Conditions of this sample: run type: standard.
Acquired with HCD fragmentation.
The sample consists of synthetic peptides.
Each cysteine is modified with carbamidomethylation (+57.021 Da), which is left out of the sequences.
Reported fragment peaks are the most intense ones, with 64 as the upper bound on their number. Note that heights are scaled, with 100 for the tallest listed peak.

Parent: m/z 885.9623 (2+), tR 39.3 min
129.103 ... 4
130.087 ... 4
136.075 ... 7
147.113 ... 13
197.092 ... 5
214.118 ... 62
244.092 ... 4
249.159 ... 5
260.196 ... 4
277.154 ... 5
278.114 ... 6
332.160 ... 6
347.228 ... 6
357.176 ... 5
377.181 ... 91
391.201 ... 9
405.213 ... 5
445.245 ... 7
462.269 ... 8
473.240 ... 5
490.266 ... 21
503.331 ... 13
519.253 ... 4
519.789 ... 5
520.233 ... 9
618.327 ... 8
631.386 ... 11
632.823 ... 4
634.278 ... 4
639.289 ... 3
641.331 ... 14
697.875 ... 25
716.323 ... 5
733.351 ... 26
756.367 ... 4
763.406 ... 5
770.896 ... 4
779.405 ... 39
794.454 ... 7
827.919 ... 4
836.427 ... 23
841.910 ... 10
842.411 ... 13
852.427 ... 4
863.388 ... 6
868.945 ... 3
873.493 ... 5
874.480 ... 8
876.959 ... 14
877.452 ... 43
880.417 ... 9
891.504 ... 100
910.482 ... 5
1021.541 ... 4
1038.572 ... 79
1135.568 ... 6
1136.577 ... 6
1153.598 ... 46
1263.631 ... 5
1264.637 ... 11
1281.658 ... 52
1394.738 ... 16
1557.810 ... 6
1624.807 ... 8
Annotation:
- y1, 147.113
- y2, 260.196
- y3, 347.228
- y4, 503.331
- y5, 631.386
- y6, 794.454
- y7, 891.504
- y8, 1038.572
- y8++, 519.789
- y9, 1153.598
- y10, 1281.658
- y10++, 641.331
- y11, 1394.738
- y11++, 697.875
- y12, 1557.810
- y12++, 779.405
- y13++, 836.427
- b2, 214.118
- b3, 377.181
- b4, 490.266
- b5, 618.327
- b6, 733.351
- b7, 880.417
- b12++, 756.367
- b13, 1624.807
- y1-H2O, 129.103
- y1-NH3, 130.087
- y7-H2O, 873.493
- y7-NH3, 874.480
- y8-NH3, 1021.541
- y9-NH3, 1136.577
- y10-NH3, 1264.637
- y10-NH3++, 632.823
- y12-NH3++, 770.896
- y13-NH3++, 827.919
- b2-NH3, 197.092
- b4-NH3, 473.240
- b6-NH3, 716.323
- b7-NH3, 863.388
- a4, 462.269
- a7, 852.427
- parent-H2O++, 876.959
- parent-NH3++, 877.452
- int. QD, 244.092
- int. YL-CO, 249.159
- int. YL, 277.154
- int. NY, 278.114
- int. LQD, 357.176
- int. YLQ, 405.213
- int. NYLQ, 519.253
- Y immonium, 136.075
Peptide: VNYLQDFPYQRSLK
Chance of being right: 99%
Elemental formula: C82H123N21O23 | Error: -0.0 ppm | Matched intensity: 91% | Observed mass: 1769.910 Da | Order not fixed by the main ion series: none